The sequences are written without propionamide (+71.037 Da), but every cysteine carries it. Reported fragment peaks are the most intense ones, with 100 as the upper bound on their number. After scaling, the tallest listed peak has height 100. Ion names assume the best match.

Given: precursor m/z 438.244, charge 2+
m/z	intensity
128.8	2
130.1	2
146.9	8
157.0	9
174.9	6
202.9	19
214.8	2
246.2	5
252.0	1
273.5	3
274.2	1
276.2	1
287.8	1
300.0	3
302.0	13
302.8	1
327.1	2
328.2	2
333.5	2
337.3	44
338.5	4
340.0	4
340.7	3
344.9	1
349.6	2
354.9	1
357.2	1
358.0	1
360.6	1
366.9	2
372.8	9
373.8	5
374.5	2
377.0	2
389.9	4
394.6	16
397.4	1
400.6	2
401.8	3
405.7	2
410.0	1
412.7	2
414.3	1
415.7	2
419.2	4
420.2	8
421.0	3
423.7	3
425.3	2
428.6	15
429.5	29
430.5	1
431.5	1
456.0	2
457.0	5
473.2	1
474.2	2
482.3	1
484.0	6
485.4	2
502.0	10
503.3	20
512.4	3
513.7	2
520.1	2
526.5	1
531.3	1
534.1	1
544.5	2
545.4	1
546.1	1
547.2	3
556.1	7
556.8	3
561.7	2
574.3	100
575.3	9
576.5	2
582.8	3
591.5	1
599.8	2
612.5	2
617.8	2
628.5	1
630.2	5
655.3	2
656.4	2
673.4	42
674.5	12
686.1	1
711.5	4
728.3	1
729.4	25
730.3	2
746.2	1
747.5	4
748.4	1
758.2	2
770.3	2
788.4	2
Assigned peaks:
y1 146.9
a2 174.9
b2 202.9
y2 246.2
b3 302.0
y6^2+ 337.3
y7^2+ 394.6
prec-H2O^2+ 429.5
b5-H2O 484.0
b5 502.0
y4 503.3
y5 574.3
y5 iso1 575.3
b6 630.2
y6 673.4
y6 iso1 674.5
b7 729.4
b7 iso1 730.3
y7 788.4
Sequences that fit:
- SDVAEKVK, probability 0.99
Mods: none | Formula: C37H66N10O14 | Calculated monoisotopic mass: 874.4760 Da | Share of listed intensity explained: 65% | Backbone bonds with an ion: 7 of 7 | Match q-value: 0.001 | Species: Desulfovibrio falkowii | Order taken from the database: none

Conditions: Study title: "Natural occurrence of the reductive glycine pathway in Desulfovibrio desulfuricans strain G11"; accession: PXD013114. Sample origin: Desulfovibrio falkowii. Recorded for this sample: strain: G11 (DSM 7057); material: cells; medium: heterotrophic (acetate/H2/CO2/sulphate); time: late exponential phase. Digestion of the proteins employed trypsin. For these measurements the instrument was LTQ Orbitrap and fragmentation was done by CID. Fragment tolerance: 0.5 m/z.